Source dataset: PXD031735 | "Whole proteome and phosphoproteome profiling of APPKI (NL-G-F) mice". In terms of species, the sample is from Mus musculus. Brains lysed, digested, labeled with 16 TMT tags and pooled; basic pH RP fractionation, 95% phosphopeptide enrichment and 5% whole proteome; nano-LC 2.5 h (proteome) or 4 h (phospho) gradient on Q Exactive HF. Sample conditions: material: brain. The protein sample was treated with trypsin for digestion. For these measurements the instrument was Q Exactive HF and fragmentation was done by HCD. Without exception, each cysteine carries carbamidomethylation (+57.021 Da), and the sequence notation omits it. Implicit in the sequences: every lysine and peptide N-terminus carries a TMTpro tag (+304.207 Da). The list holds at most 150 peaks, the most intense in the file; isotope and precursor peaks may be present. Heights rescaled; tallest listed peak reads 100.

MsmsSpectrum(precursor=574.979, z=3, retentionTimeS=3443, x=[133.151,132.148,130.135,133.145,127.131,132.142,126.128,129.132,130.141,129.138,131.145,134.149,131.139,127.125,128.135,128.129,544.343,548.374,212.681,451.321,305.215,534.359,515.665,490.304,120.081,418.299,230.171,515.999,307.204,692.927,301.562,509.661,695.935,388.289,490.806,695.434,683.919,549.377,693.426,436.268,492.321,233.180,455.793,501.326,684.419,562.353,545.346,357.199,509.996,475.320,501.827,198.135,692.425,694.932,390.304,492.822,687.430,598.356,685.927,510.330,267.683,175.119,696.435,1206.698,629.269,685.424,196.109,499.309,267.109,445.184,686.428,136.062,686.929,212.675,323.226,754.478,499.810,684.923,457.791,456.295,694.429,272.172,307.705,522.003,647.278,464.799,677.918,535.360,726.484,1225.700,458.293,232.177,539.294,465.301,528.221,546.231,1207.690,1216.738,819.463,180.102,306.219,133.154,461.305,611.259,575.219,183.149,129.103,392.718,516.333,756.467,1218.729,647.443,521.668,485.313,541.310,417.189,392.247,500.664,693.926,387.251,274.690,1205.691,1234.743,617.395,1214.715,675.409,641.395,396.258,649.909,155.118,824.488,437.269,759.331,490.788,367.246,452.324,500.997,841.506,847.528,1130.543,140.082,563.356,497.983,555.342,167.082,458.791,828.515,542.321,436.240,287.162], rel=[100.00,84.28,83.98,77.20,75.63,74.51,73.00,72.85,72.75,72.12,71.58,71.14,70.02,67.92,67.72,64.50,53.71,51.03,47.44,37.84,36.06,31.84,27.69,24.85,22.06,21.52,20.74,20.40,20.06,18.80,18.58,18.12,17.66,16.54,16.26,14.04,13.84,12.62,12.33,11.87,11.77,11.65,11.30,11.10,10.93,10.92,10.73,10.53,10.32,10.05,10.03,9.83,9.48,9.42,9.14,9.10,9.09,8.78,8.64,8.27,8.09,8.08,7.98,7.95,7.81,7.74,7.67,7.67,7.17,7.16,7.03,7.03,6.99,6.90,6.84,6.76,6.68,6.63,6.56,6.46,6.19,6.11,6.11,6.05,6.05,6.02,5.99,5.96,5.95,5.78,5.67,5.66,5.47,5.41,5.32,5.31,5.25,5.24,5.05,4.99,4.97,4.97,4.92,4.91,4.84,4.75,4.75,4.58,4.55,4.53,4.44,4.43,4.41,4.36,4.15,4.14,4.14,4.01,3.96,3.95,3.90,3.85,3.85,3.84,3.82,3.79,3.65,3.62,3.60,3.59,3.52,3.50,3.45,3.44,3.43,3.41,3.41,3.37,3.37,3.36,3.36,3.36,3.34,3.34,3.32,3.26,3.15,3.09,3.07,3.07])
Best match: LGS[Phospho]PIRS[Phospho]PK 0.99
Formula: C58[13C]14H127N15[15N]4O24P2; Bonds covered: 6 of 8; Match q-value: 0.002; Organism: Mus musculus; Measured neutral mass: 1721.915 Da; Order taken from the database: P4-I5, R6-S7
What each peak is:
133.151	reporter ion
132.148	reporter ion
130.135	reporter ion
133.145	reporter ion
127.131	reporter ion
132.142	reporter ion
126.128	reporter ion
129.132	reporter ion
130.141	reporter ion
129.138	reporter ion
131.145	reporter ion
134.149	reporter ion
131.139	reporter ion
127.125	reporter ion
128.135	reporter ion
128.129	reporter ion
544.343	b3-H3PO4
548.374	y2
451.321	y1
305.215	whole tag
418.299	b1
549.377	y2 isotope
492.321	y6-H3PO4 2+
455.793	b6-H3PO4 2+
545.346	b3-H3PO4 isotope
475.320	b2
390.304	a1
492.822	y6-H3PO4 2+ isotope
754.478	b5-H3PO4
456.295	b6-H3PO4 2+ isotope
539.294	b7-H3PO4 2+
306.219	whole tag isotope
133.154	reporter ion
541.310	y6 2+
387.251	y4-H3PO4 2+
274.690	y2 2+
617.395	y3-H3PO4
641.395	b4-H3PO4
367.246	PIR internal
452.324	y1 isotope
542.321	precursor-H3PO4 3+
436.240	y4 2+